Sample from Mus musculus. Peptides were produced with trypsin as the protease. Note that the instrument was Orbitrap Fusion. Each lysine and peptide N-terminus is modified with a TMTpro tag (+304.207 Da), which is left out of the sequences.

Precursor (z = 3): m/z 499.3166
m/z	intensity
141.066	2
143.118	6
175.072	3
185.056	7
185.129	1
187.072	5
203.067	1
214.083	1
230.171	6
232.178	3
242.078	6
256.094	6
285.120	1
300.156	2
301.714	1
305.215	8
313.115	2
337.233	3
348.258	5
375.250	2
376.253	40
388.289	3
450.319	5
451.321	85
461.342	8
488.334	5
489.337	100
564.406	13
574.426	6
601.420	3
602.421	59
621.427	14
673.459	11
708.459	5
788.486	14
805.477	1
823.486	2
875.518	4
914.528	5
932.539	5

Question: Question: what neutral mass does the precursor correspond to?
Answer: Subtract 1.00728 from the m/z and multiply the result by 3: 1494.928 Da.

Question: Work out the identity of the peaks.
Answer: 175.072 internal DS-CO, 185.056 internal DS-H2O, 185.129 internal IA, 187.072 internal AD, 203.067 internal DS, 300.156 internal IAD, 305.215 cleaved tag, 348.258 a1, 376.253 b1, 451.321 y1, 461.342 a2, 489.337 b2, 564.406 y2, 574.426 a3, 602.421 b3, 621.427 y3, 673.459 b4, 708.459 y4, 788.486 b5, 805.477 y5-H2O, 823.486 y5, 875.518 b6, 914.528 b7-H2O, 932.539 b7

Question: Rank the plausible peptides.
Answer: {"ALIADSGLK": "very high"}

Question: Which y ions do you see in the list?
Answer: y1, y2, y3, y4 and y5.

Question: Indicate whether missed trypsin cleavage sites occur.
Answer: There are none.